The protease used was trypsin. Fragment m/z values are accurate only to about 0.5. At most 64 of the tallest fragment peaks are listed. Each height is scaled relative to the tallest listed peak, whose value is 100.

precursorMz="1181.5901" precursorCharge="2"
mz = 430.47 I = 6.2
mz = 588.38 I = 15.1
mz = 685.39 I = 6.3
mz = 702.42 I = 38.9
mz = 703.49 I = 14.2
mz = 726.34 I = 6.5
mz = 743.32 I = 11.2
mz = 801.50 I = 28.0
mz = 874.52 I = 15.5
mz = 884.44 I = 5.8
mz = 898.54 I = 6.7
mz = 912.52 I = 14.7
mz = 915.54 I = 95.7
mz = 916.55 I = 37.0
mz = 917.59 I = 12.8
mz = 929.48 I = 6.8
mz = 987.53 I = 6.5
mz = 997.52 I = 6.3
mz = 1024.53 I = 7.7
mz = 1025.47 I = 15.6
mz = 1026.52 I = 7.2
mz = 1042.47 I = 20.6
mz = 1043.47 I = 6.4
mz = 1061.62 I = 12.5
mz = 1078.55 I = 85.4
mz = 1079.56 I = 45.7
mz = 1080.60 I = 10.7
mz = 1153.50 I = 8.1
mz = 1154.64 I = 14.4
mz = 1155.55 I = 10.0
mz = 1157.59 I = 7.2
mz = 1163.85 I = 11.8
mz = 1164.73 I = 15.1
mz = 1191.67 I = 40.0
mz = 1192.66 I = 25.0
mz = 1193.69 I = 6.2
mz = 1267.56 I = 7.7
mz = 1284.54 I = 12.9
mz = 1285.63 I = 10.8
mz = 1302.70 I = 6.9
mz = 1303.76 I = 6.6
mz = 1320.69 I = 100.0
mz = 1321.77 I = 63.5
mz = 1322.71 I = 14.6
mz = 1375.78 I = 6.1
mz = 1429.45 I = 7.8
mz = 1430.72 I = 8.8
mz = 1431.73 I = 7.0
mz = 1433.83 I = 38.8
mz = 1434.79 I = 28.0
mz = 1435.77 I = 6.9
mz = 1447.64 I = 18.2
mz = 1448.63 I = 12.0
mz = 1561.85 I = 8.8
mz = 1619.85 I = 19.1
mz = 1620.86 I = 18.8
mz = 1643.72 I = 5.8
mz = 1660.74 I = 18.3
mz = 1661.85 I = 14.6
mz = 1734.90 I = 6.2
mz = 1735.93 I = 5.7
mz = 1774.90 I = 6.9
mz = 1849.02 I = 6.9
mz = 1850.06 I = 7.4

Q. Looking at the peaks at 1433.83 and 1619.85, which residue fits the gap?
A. Gap 186.02: tryptophan (W), residue mass 186.08.

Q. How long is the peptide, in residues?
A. Residue count: 21.

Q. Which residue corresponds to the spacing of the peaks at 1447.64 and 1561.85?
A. Gap of 114.21 observed, consistent with residue mass 114.04 for asparagine (N).

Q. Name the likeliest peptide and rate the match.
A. {"IGVEDNDWIELYNVNGTIAAR": 0.99}

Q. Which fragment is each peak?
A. 430.47 -> y4 | 588.38 -> y6 | 702.42 -> y7 | 801.50 -> y8 | 915.54 -> y9 | 1078.55 -> y10 | 1191.67 -> y11 | 1320.69 -> y12 | 1433.83 -> y13 | 1619.85 -> y14 | 1734.90 -> y15 | 1849.02 -> y16 | 743.32 -> b7 | 929.48 -> b8 | 1042.47 -> b9 | 1284.54 -> b11 | 1447.64 -> b12 | 1561.85 -> b13 | 1660.74 -> b14 | 1774.90 -> b15 | 685.39 -> y7-NH3 | 898.54 -> y9-NH3 | 1061.62 -> y10-NH3 | 1302.70 -> y12-H2O | 726.34 -> b7-NH3 | 912.52 -> b8-NH3 | 1024.53 -> b9-H2O | 1025.47 -> b9-NH3 | 1153.50 -> b10-H2O | 1267.56 -> b11-NH3 | 1430.72 -> b12-NH3 | 1643.72 -> b14-NH3 | 703.49 -> y7 M+1 | 916.55 -> y9 M+1 | 1026.52 -> b9-NH3 M+1 | 1043.47 -> b9 M+1 | 1079.56 -> y10 M+1 | 1192.66 -> y11 M+1 | 1285.63 -> b11 M+1 | 1321.77 -> y12 M+1 | 1431.73 -> b12-NH3 M+1 | 1434.79 -> y13 M+1 | 1448.63 -> b12 M+1 | 1620.86 -> y14 M+1 | 1661.85 -> b14 M+1 | 1735.93 -> y15 M+1 | 1850.06 -> y16 M+1

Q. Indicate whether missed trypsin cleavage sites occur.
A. The peptide contains none.

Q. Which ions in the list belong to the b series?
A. b7, b8, b9, b11, b12, b13, b14 and b15.